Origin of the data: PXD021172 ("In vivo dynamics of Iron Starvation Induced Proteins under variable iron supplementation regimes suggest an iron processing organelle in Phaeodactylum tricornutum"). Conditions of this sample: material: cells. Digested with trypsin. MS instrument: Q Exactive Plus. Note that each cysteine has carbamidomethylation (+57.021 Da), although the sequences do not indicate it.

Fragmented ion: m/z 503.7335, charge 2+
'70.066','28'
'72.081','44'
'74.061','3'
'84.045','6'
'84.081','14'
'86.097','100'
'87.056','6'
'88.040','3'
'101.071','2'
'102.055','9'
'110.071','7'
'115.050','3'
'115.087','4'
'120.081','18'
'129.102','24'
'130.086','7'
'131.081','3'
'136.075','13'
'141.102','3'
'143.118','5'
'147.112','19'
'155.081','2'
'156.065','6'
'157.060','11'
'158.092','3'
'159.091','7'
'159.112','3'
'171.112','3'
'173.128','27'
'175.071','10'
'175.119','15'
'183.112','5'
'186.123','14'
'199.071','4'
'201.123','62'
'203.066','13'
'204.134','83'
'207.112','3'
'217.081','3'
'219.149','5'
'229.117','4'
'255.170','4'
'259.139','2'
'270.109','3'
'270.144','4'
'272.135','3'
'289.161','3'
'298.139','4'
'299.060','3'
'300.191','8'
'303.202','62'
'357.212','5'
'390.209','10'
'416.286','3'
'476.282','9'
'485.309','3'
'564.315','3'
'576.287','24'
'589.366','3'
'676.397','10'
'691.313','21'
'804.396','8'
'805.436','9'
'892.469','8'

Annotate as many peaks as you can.
74.061 [imm T], 86.097 [imm L/I], 87.056 [imm N], 88.040 [imm D], 158.092 [y1-NH3], 159.091 [imm W], 175.071 [a2], 175.119 [y1], 203.066 [b2], 272.135 [y2-NH3], 289.161 [y2], 298.139 [b3-H2O], 390.209 [y3], 576.287 [y4], 691.313 [y5], 804.396 [y6]

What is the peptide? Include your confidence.
SDLDWTNR
Match probability: 0.99
Further peaks fit a co-eluting peptide: LSESISLTR (2+, m/z 503.28): 201.123 [b2], 476.282 [y4], 589.366 [y5], 676.397 [y6], 805.436 [y7], 892.469 [y8]